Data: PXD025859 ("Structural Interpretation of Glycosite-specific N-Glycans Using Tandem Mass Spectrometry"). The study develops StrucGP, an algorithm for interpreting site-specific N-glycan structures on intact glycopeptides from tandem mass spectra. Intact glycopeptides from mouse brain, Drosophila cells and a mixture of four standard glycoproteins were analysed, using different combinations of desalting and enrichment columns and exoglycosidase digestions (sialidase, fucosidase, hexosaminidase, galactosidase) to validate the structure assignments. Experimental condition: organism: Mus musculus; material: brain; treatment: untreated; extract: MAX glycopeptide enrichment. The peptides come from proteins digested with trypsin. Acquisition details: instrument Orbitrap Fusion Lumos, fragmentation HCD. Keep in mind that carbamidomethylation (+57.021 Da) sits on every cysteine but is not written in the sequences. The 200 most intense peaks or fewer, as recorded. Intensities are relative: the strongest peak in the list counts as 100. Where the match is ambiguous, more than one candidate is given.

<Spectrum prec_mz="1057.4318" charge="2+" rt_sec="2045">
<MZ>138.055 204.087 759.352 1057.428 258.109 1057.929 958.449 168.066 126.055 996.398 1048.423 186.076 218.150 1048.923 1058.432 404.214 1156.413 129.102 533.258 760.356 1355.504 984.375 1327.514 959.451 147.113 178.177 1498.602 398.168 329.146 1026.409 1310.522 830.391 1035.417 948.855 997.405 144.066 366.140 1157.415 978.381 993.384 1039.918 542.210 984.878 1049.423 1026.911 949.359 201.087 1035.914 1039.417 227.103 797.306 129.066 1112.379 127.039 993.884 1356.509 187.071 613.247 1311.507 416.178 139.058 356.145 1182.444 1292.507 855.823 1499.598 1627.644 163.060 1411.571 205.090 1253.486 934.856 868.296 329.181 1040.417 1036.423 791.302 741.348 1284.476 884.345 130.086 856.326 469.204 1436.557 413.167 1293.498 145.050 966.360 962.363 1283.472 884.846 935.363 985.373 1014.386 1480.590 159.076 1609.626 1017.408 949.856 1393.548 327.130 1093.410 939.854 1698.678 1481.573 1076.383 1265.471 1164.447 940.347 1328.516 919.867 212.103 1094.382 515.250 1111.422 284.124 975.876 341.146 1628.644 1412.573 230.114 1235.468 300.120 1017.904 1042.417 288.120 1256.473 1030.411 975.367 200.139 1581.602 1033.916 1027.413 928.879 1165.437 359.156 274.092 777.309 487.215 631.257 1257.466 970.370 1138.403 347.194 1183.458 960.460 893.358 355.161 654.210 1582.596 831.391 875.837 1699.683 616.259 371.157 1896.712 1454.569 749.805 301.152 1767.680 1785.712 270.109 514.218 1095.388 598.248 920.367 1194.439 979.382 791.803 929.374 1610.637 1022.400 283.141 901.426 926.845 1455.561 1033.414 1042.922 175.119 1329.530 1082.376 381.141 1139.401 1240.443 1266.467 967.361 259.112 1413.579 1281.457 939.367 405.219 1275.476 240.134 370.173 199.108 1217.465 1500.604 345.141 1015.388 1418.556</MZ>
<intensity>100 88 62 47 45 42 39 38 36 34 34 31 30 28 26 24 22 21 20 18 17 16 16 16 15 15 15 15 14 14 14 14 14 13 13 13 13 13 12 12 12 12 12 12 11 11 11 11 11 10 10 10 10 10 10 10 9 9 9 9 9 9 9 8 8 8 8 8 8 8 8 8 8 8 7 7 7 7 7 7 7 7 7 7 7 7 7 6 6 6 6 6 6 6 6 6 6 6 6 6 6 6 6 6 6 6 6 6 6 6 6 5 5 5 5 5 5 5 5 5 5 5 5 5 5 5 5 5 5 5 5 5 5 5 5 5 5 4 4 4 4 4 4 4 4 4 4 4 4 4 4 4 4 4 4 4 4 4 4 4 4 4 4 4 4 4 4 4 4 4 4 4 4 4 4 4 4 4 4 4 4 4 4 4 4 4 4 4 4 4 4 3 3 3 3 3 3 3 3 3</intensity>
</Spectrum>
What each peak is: 147.113 y1, 218.150 y2, 347.194 y3, 404.214 y4, 533.258 y5, 759.352 y7, 830.391 y8, 901.426 y9, 958.449 y10, 1111.422 y11, 1253.486 y13, 1310.522 y14, 1411.571 y15, 1498.602 y16, 749.805 y16++, 1627.644 y17, 1698.678 y18, 1785.712 y19, 893.358 y19++, 928.879 y20++, 129.066 b2, 258.109 b3, 329.146 b4, 416.178 b5, 487.215 b6, 616.259 b7, 1156.413 b13, 1284.476 b15, 1355.504 b16, 1581.602 b18, 1896.712 b21, 129.102 y1-H2O, 130.086 y1-NH3, 200.139 y2-H2O, 329.181 y3-H2O, 515.250 y5-H2O, 741.348 y7-H2O, 1093.410 y11-H2O, 1164.447 y12-H2O, 1292.507 y14-H2O, 1393.548 y15-H2O, 1480.590 y16-H2O, 1481.573 y16-NH3, 1609.626 y17-H2O, 919.867 y20-H2O++, 398.168 b5-H2O, 469.204 b6-H2O, 598.248 b7-H2O, 1138.403 b13-H2O, 230.114 a3, 301.152 a4, 1256.473 a15, 1327.514 a16, 1048.423 parent-H2O++, 1057.428 parent++, 159.076 int. AS, 187.071 int. GE, 199.108 int. PE-CO, 201.087 int. EA, 227.103 int. PE, 240.134 int. AAP, 270.109 int. EAS-H2O, 288.120 int. EAS, 345.141 int. GEAS, 356.145 int. PEE, 359.156 int. EASA, 413.167 int. PEEG, 542.210 int. PEEGE, 613.247 int. PEEGEA, 259.112 b3 isotope, 405.219 y4 isotope, 760.356 y7 isotope, 831.391 y8 isotope, 920.367 y20-H2O++ isotope, 929.374 y20++ isotope, 959.451 y10 isotope, 960.460 y10 2nd isotope, 1048.923 parent-H2O++ isotope, 1049.423 parent-H2O++ 2nd isotope, 1057.929 parent++ isotope, 1058.432 parent++ 2nd isotope, 1139.401 b13-H2O isotope, 1157.415 b13 isotope, 1257.466 a15 isotope, 1328.516 a16 isotope, 1329.530 a16 2nd isotope, 1356.509 b16 isotope, 1412.573 y15 isotope, 1413.579 y15 2nd isotope, 1499.598 y16 isotope, 1500.604 y16 2nd isotope, 1582.596 b18 isotope, 1610.637 y17-H2O isotope, 1628.644 y17 isotope, 1699.683 y18 isotope
Sequences that fit:
#1 AGEASAESTGAADGAAPEEGEAK with a calcium ion in place of two protons (+37.947 Da); the site is not settled | 90%
Source protein: Brain acid soluble protein 1 (Basp1, Q91XV3)
Residues: 124-146
Precursor neutral mass: 2112.849 Da